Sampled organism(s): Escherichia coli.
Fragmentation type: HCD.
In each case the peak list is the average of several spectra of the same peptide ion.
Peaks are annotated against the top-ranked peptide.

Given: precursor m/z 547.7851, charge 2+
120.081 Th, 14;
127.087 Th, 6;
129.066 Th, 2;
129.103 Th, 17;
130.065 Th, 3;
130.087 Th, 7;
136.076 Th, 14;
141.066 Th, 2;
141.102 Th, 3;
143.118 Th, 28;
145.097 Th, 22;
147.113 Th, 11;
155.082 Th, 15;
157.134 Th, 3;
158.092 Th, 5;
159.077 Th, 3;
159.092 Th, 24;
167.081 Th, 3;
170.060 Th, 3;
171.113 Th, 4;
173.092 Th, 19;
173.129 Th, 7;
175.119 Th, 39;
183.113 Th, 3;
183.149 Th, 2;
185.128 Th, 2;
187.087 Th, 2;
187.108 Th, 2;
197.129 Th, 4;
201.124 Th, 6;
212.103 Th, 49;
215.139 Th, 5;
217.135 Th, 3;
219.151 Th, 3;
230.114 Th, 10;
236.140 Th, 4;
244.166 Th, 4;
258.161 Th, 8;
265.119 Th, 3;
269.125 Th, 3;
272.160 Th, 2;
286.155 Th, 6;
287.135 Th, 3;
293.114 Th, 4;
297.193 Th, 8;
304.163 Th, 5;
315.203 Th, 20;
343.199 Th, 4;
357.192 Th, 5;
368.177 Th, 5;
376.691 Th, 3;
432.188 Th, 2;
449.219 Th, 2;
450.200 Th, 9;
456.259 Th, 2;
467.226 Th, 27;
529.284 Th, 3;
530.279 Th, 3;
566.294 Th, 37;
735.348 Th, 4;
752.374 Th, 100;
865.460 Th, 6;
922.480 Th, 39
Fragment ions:
175.119  y1+
304.163  y2+
467.226  y3+
566.294  y4+
752.374  y5+
376.691  y5++
865.460  y6+
922.480  y7+
173.092  b2+
230.114  b3+
343.199  b4+
158.092  y1-NH3+
286.155  y2-H2O+
287.135  y2-NH3+
449.219  y3-H2O+
450.200  y3-NH3+
735.348  y5-NH3+
368.177  y5-NH3++
155.082  b2-H2O+
212.103  b3-H2O+
145.097  a2+
315.203  a4+
141.066  internal TG-H2O
143.118  internal GI-CO
159.077  internal TG
171.113  internal GI
265.119  internal YE-CO
272.160  internal TGI
293.114  internal YE
357.192  internal GIW
456.259  internal GIWV
136.076  imm(Y)
159.092  imm(W)
Call: ATGIWVYER
Chance of being right: 0.99
PTMs: none
Species: Escherichia coli